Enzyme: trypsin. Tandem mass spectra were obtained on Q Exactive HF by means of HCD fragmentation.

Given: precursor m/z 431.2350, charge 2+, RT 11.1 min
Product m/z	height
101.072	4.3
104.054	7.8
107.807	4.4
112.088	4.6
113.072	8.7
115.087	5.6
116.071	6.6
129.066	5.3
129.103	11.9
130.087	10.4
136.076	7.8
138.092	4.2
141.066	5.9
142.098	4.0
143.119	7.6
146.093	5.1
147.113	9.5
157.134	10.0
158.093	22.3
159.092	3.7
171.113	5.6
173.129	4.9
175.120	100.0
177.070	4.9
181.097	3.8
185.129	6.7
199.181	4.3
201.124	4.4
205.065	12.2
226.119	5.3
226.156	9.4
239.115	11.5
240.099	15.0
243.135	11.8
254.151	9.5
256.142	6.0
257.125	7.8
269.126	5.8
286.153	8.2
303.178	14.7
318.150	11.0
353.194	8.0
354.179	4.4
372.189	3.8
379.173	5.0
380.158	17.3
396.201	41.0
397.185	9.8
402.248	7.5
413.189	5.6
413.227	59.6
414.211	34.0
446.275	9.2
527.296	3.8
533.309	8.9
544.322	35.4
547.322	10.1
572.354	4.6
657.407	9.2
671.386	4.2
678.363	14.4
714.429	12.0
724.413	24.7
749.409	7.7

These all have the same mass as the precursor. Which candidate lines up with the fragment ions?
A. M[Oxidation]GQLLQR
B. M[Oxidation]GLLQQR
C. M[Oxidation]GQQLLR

B, peptide M[Oxidation]GLLQQR. Counting the matched b and y ions gives 5 for A, 7 for B and 4 for C.

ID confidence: 0.99
Matched peaks: Q immonium (101.072); M immonium (104.054); R-NH3 immonium (112.088); b2-CH4SO (141.066); int. GL-CO (143.119); y1-NH3 (158.093); int. GL (171.113); y1 (175.120); a2 (177.070); b2 (205.065); b3-CH4SO (254.151); int. QQ (257.125); y2-NH3 (286.153); y2 (303.178); b3 (318.150); b4-H2O (413.227); y3-NH3 (414.211); y4-NH3 (527.296); y4 (544.322); y5 (657.407); y6 (714.429)